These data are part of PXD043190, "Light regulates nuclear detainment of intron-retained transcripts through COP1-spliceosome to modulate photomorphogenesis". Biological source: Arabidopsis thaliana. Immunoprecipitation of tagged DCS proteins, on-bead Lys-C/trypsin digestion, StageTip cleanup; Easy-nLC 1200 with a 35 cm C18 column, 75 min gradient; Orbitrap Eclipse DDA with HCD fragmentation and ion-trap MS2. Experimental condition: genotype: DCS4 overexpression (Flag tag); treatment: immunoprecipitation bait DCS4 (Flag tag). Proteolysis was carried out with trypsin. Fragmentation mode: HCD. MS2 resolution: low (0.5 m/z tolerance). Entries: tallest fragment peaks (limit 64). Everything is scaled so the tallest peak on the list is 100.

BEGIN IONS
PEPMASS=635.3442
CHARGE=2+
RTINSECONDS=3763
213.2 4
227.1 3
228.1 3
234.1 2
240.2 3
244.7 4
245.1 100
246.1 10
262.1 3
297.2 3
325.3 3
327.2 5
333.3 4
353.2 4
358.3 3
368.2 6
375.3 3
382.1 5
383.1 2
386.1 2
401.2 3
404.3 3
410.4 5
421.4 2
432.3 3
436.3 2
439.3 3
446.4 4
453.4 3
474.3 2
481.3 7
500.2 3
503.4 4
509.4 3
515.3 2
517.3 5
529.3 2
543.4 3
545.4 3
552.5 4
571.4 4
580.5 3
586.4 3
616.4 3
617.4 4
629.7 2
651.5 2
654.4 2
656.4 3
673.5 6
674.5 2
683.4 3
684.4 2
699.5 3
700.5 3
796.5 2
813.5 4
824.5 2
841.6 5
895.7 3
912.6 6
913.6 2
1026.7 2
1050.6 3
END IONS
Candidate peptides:
* VINFAAGPAALPE 0.99
Modifications: none; Chemical formula: C59H92N14O17; Monoisotopic mass: 1268.6765 Da; Error: -2.1 ppm; Share of listed intensity explained: 53%; Specificity: one end was not made by the enzyme
Ion assignments:
  213.2 b2
  245.1 y2
  327.2 b3
  358.3 y3
  446.4 a4
  474.3 b4
  500.2 y5
  517.3 a5
  545.4 b5
  616.4 b6
  654.4 y7
  656.4 b7-NH3
  673.5 b7
  674.5 b7 M+1
  796.5 y9
  824.5 b9-NH3
  841.6 b9
  912.6 b10
  913.6 b10 M+1